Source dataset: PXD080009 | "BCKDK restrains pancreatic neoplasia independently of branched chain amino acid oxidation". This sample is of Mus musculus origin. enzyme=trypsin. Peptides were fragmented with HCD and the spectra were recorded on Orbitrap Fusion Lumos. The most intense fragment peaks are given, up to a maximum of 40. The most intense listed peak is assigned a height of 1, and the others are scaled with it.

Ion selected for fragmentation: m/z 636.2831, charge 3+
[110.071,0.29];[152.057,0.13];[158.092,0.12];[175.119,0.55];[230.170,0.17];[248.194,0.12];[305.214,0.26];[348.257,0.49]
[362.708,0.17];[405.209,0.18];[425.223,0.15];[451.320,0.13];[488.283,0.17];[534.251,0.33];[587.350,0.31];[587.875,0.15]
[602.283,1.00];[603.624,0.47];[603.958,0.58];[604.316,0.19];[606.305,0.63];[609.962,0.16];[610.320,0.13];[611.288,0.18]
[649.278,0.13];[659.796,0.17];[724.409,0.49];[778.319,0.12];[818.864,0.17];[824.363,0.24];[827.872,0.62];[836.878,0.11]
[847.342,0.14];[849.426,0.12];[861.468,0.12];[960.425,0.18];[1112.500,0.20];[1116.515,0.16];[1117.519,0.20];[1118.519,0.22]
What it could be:
* [+304.2071]-ADDSRIS[+79.9663]EDETER (near certain)
Mods: a TMTpro tag on the N-terminus and phosphorylation on S7 | Molecular formula: C66[13C]7H121N20[15N]2O35P | Monoisotopic mass: 1905.8278 Da | Precursor error: -0.2 ppm | Explained intensity: 54% | From protein: Apoptotic chromatin condensation inducer in the nucleus (Acin1, Q9JIX8) | Position in protein: 892-904 | Observed mass: 1905.827 Da
Ions assigned:
| m/z | ion |
|---|---|
| 175.119 | y1 |
| 405.209 | y3 |
| 534.251 | y4 |
| 649.278 | y5 |
| 778.319 | y6 |
| 606.305 | b3 |
| 425.223 | b5^2+ |
| 158.092 | y1-17 |
| 847.342 | y7-98 |
| 960.425 | y8-98 |
| 602.283 | y10-98^2+ |
| 659.796 | y11-98^2+ |
| 1112.500 | b7-17 |
| 348.257 | a1 |
| 603.624 | parent-98^3+ |
| 305.214 | whole tag |
| 603.958 | parent-98^3+ iso1 |